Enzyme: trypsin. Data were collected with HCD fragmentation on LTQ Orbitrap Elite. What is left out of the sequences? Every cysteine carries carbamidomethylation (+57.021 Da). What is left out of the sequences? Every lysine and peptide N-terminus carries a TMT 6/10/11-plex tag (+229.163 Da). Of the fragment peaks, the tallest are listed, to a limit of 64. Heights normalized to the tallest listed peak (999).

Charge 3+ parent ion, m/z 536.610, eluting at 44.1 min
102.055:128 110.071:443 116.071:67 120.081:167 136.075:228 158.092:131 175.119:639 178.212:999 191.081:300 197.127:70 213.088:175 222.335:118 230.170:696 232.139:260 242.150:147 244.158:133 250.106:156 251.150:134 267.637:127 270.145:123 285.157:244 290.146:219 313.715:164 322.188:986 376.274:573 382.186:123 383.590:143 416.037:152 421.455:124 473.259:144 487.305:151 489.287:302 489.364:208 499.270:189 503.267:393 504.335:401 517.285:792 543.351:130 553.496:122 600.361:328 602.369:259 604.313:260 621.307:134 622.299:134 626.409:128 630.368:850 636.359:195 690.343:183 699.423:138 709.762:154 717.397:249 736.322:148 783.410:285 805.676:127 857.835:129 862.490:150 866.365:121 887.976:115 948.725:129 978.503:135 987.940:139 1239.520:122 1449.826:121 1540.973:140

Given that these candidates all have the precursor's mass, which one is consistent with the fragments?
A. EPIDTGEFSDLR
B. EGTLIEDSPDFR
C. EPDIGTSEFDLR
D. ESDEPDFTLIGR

B, i.e. EGTLIEDSPDFR. Ion types: b and y; matched: 1 for A, 7 for B, 1 for C and 2 for D.

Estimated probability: 99%
Peak identities: [(322.188, "y2+"), (630.368, "b4+"), (517.285, "b3+"), (230.170, "cleaved tag"), (175.119, "y1+"), (489.287, "a3+"), (602.369, "a4+"), (499.270, "b3-H2O+"), (120.081, "imm(F)"), (736.322, "y6+"), (621.307, "y5+"), (158.092, "y1-NH3+"), (102.055, "imm(E)"), (267.637, "y4++")]